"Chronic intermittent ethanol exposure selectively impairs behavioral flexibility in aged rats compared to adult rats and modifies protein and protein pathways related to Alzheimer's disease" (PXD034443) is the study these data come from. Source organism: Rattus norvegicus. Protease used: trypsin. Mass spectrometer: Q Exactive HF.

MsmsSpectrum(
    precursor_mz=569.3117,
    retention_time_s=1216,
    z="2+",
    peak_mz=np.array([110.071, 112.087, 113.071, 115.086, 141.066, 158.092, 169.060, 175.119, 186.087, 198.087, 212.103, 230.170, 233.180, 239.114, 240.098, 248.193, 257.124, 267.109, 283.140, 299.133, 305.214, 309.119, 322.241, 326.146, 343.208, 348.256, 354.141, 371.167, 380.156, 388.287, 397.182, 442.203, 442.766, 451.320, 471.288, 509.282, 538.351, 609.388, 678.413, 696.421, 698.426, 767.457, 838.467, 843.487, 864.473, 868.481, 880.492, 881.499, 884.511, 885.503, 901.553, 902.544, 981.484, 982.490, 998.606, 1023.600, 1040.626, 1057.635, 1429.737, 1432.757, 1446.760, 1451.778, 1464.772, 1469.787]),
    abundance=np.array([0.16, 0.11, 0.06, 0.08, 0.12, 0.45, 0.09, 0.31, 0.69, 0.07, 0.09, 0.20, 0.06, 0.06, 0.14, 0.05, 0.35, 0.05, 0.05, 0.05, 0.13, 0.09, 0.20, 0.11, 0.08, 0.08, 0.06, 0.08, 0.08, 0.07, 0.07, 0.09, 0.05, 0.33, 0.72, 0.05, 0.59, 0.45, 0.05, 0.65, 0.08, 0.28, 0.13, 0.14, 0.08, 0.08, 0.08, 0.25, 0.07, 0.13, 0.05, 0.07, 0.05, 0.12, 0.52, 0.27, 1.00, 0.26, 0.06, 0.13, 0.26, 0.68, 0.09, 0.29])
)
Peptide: NAANASASK(tmtpro) [99%]
Mods: a TMTpro tag on K9 | Error: -1.9 ppm | Intensity explained: 39% | Bond coverage: 7 of 8 | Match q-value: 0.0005 | Protein: Microtubule-associated protein 1B (Map1b, P15205)
Ions assigned:
b2+	186.087
y4+	696.421
y2+	538.351
a2+	158.092
y3+	609.388
b3+	257.124
y1+	451.320
y5+	767.457
y6+	881.499
b3-NH3+	240.098
intact tag	305.214
b2-NH3+	169.060
b5+	442.203
y6-NH3+	864.473
b4+	371.167
b4-NH3+	354.141
b3-H2O+	239.114
y4-H2O+	678.413